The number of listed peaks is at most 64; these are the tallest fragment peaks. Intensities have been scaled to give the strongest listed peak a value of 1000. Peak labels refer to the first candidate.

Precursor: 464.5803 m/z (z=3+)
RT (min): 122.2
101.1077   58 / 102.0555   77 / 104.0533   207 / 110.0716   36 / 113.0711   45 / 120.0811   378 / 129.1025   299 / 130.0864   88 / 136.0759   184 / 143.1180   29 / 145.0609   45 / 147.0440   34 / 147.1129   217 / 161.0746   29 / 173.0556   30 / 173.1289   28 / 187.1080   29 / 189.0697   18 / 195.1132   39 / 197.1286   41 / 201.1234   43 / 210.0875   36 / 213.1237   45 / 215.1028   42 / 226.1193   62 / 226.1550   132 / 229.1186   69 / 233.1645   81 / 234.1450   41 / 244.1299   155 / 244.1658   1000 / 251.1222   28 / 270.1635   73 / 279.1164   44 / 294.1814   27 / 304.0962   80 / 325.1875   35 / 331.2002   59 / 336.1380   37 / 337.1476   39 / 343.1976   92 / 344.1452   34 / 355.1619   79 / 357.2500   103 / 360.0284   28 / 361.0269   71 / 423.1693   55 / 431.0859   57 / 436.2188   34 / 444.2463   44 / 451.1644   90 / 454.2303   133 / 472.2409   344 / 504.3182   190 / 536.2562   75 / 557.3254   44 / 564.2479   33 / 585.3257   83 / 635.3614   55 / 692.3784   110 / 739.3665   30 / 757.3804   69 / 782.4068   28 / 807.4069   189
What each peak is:
mz,ion
101.1077,a1
102.0555,imm E
104.0533,imm M
120.0811,imm F
129.1025,y1-H2O
130.0864,y1-NH3
145.0609,internal-N[Deamidated]G-CO
147.1129,y1
161.0746,internal-GM-CO
173.0556,internal-N[Deamidated]G
187.1080,internal-DV-CO
189.0697,internal-GM
201.1234,internal-VE-CO
215.1028,internal-DV
226.1193,b2-H2O
226.1550,y2-H2O
229.1186,internal-VE
244.1299,b2
244.1658,y2
251.1222,internal-MF-CO
279.1164,internal-MF
304.0962,internal-N[Deamidated]GM
325.1875,b3-H2O
336.1380,internal-GMF
343.1976,b3
344.1452,internal-DVE
357.2500,y3
444.2463,a4
451.1644,internal-N[Deamidated]GMF
454.2303,b4-H2O
472.2409,b4
504.3182,y4
585.3257,b5
635.3614,y5
692.3784,y6
739.3665,b7-H2O
757.3804,b7
807.4069,y7
Suggested sequence: KDVEIN[Deamidated]GMFIPK
Certainty: 0.99
Next best: none found
Calculated monoisotopic mass: 1390.7166 Da; Error: +1.7 ppm; Explained intensity: 78%; Backbone bonds with an ion: 10 of 11; Observed mass: 1390.719 Da; Order not fixed by the main ion series: K1-D2

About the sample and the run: The sample material stems from Homo sapiens. Sample conditions: method: Q Exactive, LC-MS/MS. The sample was digested using trypsin. Spectra were acquired by HCD fragmentation.